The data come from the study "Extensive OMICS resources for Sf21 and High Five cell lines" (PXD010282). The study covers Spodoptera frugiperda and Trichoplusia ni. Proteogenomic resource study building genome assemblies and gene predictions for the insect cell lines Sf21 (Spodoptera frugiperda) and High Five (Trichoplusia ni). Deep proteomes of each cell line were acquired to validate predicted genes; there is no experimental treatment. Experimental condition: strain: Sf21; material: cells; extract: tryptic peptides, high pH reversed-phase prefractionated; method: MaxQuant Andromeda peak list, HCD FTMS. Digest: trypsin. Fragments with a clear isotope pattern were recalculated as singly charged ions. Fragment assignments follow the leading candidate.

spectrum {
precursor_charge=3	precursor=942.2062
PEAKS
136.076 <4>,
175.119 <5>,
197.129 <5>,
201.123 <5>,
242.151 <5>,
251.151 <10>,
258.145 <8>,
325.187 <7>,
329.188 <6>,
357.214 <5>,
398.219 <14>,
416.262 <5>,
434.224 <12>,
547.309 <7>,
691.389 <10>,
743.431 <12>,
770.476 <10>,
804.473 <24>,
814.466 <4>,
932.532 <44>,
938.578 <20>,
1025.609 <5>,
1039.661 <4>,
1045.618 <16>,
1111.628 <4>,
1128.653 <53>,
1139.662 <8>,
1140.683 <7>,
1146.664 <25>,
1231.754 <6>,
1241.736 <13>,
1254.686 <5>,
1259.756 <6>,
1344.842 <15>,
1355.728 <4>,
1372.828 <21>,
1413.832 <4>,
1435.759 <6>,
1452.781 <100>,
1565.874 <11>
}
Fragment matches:
  175.119 y1+ +R
  416.262 y3+ +LQ
  938.578 y8+
  1025.609 y9+ +S
  1139.662 y10+ +N
  1254.686 y11+ +D
  1355.728 y12+ +T
  1452.781 y13+ +P
  1565.874 y14+ +I
  691.389 b7+
  804.473 b8+ +L
  932.532 b9+ +Q
  1045.618 b10+ +I
  1146.664 b11+ +T
  1259.756 b12+ +I
  1372.828 b13+ +I
  1435.759 y13-NH3+
  1128.653 b11-H2O+
  1241.736 b12-H2O+
  1231.754 a12+
  1344.842 a13+
  242.151 LQ internal
Call: ATRPPPALQITIIPTDNSPQALLLQR 99%
Chemical formula: C126H214N36O37; Mass error: -0.1 ppm; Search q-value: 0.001; Species: Spodoptera frugiperda